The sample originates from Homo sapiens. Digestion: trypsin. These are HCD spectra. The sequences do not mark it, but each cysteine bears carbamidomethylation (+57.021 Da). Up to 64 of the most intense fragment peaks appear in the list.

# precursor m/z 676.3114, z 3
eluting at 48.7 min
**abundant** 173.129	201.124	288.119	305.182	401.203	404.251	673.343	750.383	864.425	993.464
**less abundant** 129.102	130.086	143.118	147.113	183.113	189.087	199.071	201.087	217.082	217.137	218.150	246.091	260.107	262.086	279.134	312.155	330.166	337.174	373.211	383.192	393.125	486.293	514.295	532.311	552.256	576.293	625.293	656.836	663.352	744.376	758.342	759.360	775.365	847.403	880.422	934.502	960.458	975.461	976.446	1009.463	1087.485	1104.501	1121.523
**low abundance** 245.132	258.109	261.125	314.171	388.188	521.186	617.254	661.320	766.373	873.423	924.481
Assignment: ISEAIM[Oxidation]NMQENSMQVSAK (99%)
Mods: oxidation on M6
Molecular formula: C81H139N23O31S3
Monoisotopic mass: 2025.9169 Da
Error: -2.3 ppm
Matched intensity: 74%
Bond coverage: 15 of 17
From protein: Glypican-6 (GPC6, Q9Y625)
Species: Homo sapiens
Neutral mass: 2025.912 Da
Residues the ladder does not order: I1-S2, I5-M6
Annotation: 129.102 = y1-H2O; 130.086 = y1-NH3; 147.113 = y1; 173.129 = a2; 183.113 = b2-H2O; 189.087 = int SE-CO; 199.071 = int SE-H2O; 201.087 = int EA; 201.124 = b2; 217.082 = int SE; 218.150 = y2; 246.091 = int NM; 258.109 = int QE; 260.107 = int MQ; 261.125 = int IM[Oxidation]; 262.086 = int M[Oxidation]N; 288.119 = int SEA; 305.182 = y3; 312.155 = b3-H2O; 314.171 = int EAI; 330.166 = b3; 373.211 = a4; 383.192 = b4-H2O; 393.125 = int M[Oxidation]NM; 401.203 = b4; 404.251 = y4; 521.186 = int M[Oxidation]NMQ; 532.311 = y5; 552.256 = y10-H2O++; 661.320 = b6; 663.352 = y6; 750.383 = y7; 758.342 = b7-NH3; 775.365 = b7; 847.403 = y8-NH3; 864.425 = y8; 975.461 = y9-H2O; 976.446 = y9-NH3; 993.464 = y9; 1104.501 = y10-NH3; 1121.523 = y10